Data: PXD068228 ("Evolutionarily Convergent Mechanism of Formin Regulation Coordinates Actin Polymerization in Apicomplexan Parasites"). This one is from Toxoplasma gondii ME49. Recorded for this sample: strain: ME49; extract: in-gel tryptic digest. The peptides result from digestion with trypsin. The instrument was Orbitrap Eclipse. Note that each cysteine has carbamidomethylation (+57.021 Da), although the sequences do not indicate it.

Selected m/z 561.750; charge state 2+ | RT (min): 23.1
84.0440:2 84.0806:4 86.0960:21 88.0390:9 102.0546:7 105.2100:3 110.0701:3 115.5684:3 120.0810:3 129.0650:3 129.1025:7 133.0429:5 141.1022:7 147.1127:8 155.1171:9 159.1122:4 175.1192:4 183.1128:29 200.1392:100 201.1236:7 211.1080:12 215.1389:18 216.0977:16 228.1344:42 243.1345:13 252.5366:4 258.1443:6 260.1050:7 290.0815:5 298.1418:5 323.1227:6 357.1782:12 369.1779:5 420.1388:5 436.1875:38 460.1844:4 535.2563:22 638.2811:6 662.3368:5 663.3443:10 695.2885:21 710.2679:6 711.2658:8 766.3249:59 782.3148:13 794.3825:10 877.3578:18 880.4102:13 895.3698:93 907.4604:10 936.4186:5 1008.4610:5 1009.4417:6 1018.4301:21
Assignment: NLEACVCEK (prob. 0.99)
Mods: only the fixed ones; Elemental formula: C44H75N13O17S2; Calculated mass: 1121.4845 Da; Explained intensity: 70%; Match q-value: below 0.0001; Protein match: Cysteine repeat modular protein A (TGRH88_069420, A0A7J6K144); Residues: 1660-1668; Order not shown by the fragments: C7-E8
Ions assigned:
147.1127: y1
436.1875: y3
535.2563: y4
695.2885: y5
766.3249: y6
895.3698: y7
1008.4610: y8
228.1344: b2
357.1782: b3
129.1025: y1-H2O
258.1443: y2-H2O
877.3578: y7-H2O
211.1080: b2-NH3
200.1392: a2
215.1389: internal LE-CO
243.1345: internal LE
260.1050: internal CV
290.0815: internal CE
420.1388: internal CVC
460.1844: internal EACV
84.0440: E-H2O immonium
84.0806: K-NH3 immonium
86.0960: L/I immonium
102.0546: E immonium
133.0429: C(cam) immonium